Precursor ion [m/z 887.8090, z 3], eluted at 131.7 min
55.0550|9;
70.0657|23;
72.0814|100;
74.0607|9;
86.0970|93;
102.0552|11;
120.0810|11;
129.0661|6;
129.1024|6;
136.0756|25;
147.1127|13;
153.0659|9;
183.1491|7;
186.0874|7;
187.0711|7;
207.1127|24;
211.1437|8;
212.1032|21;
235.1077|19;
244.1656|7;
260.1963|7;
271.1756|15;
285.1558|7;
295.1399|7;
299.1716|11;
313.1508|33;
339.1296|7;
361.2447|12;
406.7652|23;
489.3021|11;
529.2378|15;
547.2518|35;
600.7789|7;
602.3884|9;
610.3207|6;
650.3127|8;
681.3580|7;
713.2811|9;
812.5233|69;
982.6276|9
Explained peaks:
ion	m/z
imm(P)	70.0657
imm(V)	72.0814
y1 2+	74.0607
imm(L/I)	86.0970
imm(E)	102.0552
imm(F)	120.0810
int. GA	129.0661
y1-H2O	129.1024
imm(Y)	136.0756
y1	147.1127
int. LP-CO	183.1491
int. GAG	186.0874
int. GE	187.0711
a2	207.1127
int. LP	211.1437
int. PN	212.1032
b2	235.1077
y2	260.1963
int. VGAG	285.1558
int. PNT-H2O	295.1399
int. GAGL	299.1716
int. PNT	313.1508
y3	361.2447
y7 2+	406.7652
y4	489.3021
b5-H2O	529.2378
b5	547.2518
y5	602.3884
int. PNTPSL	610.3207
y7	812.5233
y9	982.6276
Candidates, best first:
1) SFPNTPSLAYGESTVGAGLPIIQTLK | highly likely, 90%
Modified residues: none
Backbone bonds with an ion: 9 of 25
Source protein: Homoserine dehydrogenase (CNAG_04776, J9VVM7)
Species: Cryptococcus neoformans
Order not fixed by the main ion series: S1-F2, P3-T5, P6-A17, G18-L19, P20-I21

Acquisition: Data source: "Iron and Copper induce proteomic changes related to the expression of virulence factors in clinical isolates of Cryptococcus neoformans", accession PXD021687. The biological source of the sample is Cryptococcus neoformans VNI. Cells were broken by bead beating in lysis buffer and the cytoplasmic extract was cleaned on a concentrator gel. Proteins were reduced, alkylated and digested in-gel with trypsin. Label-free nanoLC-MS/MS was run on an EASY-nLC1000 with a Q Exactive HF. The sample: strain: clinical isolate 2807 (VNI); material: cytoplasmic protein extract of yeast cells; medium: minimal medium. Cleavage enzyme: trypsin. The data come from Q Exactive HF.